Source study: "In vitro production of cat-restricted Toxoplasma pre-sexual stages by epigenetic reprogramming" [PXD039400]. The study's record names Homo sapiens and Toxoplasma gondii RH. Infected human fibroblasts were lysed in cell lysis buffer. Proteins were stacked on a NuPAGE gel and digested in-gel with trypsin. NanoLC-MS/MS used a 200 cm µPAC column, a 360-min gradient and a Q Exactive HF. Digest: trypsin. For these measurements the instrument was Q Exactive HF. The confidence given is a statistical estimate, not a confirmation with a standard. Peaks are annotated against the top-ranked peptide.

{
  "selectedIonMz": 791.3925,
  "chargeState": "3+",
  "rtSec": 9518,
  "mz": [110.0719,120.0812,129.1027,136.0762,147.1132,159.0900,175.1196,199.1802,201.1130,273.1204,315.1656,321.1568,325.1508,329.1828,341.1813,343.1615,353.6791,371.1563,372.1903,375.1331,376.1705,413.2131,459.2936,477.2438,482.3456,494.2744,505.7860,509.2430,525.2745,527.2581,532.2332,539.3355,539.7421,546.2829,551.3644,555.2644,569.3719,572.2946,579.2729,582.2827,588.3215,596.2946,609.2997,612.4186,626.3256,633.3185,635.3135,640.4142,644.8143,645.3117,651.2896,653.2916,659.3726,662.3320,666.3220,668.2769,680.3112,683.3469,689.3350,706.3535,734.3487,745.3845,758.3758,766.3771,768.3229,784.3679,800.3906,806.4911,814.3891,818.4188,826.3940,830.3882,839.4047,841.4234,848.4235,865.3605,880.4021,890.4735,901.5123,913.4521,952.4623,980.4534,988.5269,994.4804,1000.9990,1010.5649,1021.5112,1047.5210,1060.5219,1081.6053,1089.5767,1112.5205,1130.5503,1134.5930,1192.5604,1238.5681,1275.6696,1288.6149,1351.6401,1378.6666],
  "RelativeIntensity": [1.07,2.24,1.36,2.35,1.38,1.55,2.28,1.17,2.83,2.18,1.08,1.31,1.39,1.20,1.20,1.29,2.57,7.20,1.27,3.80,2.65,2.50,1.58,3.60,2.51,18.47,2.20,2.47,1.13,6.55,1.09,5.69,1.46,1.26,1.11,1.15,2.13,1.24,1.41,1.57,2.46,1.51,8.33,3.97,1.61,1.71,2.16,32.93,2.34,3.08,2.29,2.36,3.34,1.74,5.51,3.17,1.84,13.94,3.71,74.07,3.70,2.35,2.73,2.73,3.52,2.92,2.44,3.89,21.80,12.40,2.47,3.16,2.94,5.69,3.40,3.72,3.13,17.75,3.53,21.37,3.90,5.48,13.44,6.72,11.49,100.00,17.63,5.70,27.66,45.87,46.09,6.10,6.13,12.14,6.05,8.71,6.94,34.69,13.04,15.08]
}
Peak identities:
| m/z | ion |
|---|---|
| 175.1196 | y1 +R |
| 494.2744 | y4 +GVY |
| 609.2997 | y5 +D |
| 706.3535 | y6 +P |
| 353.6791 | y6 2+ |
| 890.4735 | y8 +AI |
| 1021.5112 | y9 +M |
| 1134.5930 | y10 +L |
| 1378.6666 | y12 +DE |
| 758.3758 | y13 2+ +H |
| 1000.9990 | y18 2+ |
| 273.1204 | b3 +GSQ |
| 372.1903 | b4 +V |
| 994.4804 | b10 |
| 555.2644 | b11 2+ +D |
| 1238.5681 | b12 +E |
| 1351.6401 | b13 +L |
| 321.1568 | y2-NH3 |
| 477.2438 | y4-NH3 |
| 689.3350 | y6-NH3 |
| 800.3906 | y14-NH3 2+ |
| 582.2827 | b6-H2O |
| 315.1656 | int. SQV |
| 110.0719 | Imm-H |
| 136.0762 | Imm-Y |
Peptide call: GSQVVEVGTHDELMAIPDGVYR (prob. 99%)
Modifications: none; Elemental formula: C102H162N28O35S; Calculated monoisotopic mass: 2371.1478 Da; Backbone bonds with an ion: 12 of 21; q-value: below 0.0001; Protein's organism: Toxoplasma gondii; Order not shown by the fragments: G1-Q3, V5-T9, A15-I16, G19-Y21